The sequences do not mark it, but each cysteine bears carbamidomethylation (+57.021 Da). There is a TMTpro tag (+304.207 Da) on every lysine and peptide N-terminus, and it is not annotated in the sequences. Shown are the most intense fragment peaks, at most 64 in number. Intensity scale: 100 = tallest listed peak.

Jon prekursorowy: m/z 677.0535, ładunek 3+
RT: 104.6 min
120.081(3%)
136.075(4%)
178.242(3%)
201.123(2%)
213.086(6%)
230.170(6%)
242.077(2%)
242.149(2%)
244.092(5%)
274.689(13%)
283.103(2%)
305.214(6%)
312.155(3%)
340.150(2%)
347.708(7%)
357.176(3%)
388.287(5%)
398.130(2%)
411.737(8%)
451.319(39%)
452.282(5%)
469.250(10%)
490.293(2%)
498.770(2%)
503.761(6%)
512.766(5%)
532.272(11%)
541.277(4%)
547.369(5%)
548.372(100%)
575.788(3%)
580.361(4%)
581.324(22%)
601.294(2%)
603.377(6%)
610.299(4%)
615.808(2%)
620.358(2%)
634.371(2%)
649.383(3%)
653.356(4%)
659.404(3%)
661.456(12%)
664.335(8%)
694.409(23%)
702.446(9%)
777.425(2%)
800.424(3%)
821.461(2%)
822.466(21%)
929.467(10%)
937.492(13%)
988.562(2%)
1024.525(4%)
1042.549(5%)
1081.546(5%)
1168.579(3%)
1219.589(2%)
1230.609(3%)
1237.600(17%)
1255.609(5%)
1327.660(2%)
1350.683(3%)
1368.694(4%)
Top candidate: FELQDSGSSLLPK
Match confidence: almost certain, 99%
Mods: only the fixed ones | Chemical formula: C79[13C]14H151N17[15N]4O28 | Error: -0.1 ppm | Bond coverage: 12 of 12 | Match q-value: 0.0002 | From protein: von Willebrand factor A domain-containing protein 8 (VWA8, A3KMH1) | Position in protein: 362-374 | Organism: Homo sapiens | Observed mass: 2028.139 Da
Marked peaks: Imm-F 120.081, internal SL 201.123, internal LQ 242.149, internal QD 244.092, y2++ 274.689, whole tag 305.214, internal LQD 357.176, y1 451.319, b1 452.282, y2 548.372, b2 581.324, y3 661.456, b3 694.409, b4 822.466, b5 937.492, b6 1024.525, b7 1081.546, b8 1168.579, b9-H2O 1237.600, b9 1255.609, b10-H2O 1350.683, b10 1368.694

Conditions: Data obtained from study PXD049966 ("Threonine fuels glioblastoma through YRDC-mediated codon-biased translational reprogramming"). The sample material stems from Homo sapiens. Sample details: strain: GSC456; material: glioblastoma stem cells; health: glioblastoma; fraction: 04. enzyme=trypsin. Acquisition details: instrument Orbitrap Fusion Lumos, fragmentation HCD.